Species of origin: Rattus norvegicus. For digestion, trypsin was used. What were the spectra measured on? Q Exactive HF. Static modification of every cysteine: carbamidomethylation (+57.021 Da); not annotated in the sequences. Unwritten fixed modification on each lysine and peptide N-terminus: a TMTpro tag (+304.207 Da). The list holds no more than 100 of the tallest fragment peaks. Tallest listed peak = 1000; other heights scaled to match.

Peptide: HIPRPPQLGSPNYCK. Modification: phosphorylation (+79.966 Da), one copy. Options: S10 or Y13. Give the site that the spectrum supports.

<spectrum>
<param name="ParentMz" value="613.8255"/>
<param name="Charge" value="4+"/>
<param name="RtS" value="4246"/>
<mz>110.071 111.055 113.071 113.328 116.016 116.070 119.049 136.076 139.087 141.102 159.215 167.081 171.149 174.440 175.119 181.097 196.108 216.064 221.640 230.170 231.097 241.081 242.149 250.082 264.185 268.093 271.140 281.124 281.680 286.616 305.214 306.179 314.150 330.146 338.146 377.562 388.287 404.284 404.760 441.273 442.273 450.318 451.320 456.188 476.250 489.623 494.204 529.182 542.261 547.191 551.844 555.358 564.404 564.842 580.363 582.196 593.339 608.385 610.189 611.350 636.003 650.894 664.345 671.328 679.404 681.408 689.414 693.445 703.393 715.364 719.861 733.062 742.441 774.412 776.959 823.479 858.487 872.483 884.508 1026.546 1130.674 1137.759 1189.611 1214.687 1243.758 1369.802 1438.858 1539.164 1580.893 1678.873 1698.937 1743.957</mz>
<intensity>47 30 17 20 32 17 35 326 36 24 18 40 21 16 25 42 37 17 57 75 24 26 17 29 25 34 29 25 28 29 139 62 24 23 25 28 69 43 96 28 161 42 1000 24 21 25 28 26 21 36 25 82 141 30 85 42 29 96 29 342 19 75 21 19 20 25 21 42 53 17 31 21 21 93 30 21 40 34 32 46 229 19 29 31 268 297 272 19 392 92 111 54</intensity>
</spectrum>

Looking at y3 at 774.412 and b12 at 1678.873, the match is with S10, not with Y13. S10 carries the modification: HIPRPPQLGS(ph)PNYCK.

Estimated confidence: 99%
Identified fragments: 110.071 [imm. H] | 136.076 [imm. Y] | 221.640 [b1++] | 242.149 [internal QL] | 305.214 [tag ion] | 306.179 [y2++] | 377.562 [b7+++] | 404.760 [b4++] | 442.273 [b1] | 451.320 [y1] | 555.358 [b2] | 593.339 [y2-H2O] | 611.350 [y2] | 650.894 [b9++] | 774.412 [y3] | 872.483 [b13-H3PO4++] | 1130.674 [b7] | 1243.758 [b8] | 1369.802 [b10-H3PO4] | 1580.893 [b12-H3PO4] | 1678.873 [b12] | 1743.957 [b13-H3PO4]